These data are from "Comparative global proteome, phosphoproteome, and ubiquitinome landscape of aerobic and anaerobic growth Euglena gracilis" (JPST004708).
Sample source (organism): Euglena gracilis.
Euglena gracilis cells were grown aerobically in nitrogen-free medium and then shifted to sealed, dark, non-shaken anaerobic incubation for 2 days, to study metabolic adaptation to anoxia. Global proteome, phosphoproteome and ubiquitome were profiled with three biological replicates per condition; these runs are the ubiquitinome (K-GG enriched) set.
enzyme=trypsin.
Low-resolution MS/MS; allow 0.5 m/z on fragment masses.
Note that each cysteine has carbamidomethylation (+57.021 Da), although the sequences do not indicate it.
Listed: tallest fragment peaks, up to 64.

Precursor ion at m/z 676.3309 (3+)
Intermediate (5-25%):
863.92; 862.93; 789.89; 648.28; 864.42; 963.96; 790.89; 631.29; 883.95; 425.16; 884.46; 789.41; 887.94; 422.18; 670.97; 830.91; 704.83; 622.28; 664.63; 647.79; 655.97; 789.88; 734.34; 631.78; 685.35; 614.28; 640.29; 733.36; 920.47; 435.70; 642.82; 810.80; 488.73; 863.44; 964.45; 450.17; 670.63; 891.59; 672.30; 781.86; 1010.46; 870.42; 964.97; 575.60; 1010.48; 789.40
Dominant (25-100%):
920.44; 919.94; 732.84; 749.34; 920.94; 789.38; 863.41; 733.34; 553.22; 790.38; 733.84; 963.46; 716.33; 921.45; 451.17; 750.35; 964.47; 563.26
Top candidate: TSNFLGLHFFNPVQM(+15.99)MK
Conf.: about even
Close rivals: TSNFLGLHFFNPVQMM(+15.99)K, about even
The peaks do not settle the modification site.
Protein match: 3-hydroxyacyl-CoA dehydrogenase (Q84T13)
Residues: 160-176
Observed mass: 2025.971 Da
Labelled peaks (best match): y3 at 425.16; b8^2 at 435.70; b4 at 450.17; y4 at 553.22; b5 at 563.26; y10^2 at 647.79; p-18^3 at 670.63; b7-17 at 716.33; y12^2 at 732.84; b7 at 733.34; y6 at 749.34; y6 isotope at 750.35; y13^2 at 789.38; y14^2 at 862.93; y7 at 863.41; b8 at 870.42; y15^2 at 920.44; y16^2 at 963.46; y8 at 1010.46